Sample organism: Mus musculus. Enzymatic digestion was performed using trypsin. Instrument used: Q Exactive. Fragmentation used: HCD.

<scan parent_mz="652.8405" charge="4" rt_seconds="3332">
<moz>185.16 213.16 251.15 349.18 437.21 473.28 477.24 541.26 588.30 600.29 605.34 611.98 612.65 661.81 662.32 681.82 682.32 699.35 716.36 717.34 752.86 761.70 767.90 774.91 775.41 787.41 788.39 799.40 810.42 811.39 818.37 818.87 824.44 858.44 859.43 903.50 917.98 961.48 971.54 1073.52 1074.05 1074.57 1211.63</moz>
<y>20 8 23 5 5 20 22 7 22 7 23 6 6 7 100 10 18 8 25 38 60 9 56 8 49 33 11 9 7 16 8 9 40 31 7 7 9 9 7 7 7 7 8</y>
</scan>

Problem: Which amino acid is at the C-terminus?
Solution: R, arginine.

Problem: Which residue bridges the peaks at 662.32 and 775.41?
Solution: A difference of 113.09 is observed; it matches leucine or isoleucine (L/I), residue mass 113.08.

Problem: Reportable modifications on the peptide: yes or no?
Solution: Negative.

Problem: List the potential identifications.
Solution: LVLHNGPEEASHLHLWIGQQSSR
Estimated confidence: 99%
Alternative assignments: n/a

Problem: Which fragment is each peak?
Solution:
* 349.18 = y3+
* 477.24 = y4+
* 662.32 = y6+
* 775.41 = y7+
* 961.48 = y8+
* 1074.57 = y9+
* 1211.63 = y10+
* 774.91 = y13++
* 810.42 = y14++
* 1073.52 = y19++
* 761.70 = y20+++
* 799.40 = y21+++
* 213.16 = b2+
* 699.35 = b13++
* 767.90 = b14++
* 824.44 = b15++
* 611.98 = b16+++
* 185.16 = a2+
* 251.15 = internal LH

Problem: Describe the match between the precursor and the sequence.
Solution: The error is +0.9 ppm, given a calculated m/z of 652.8399.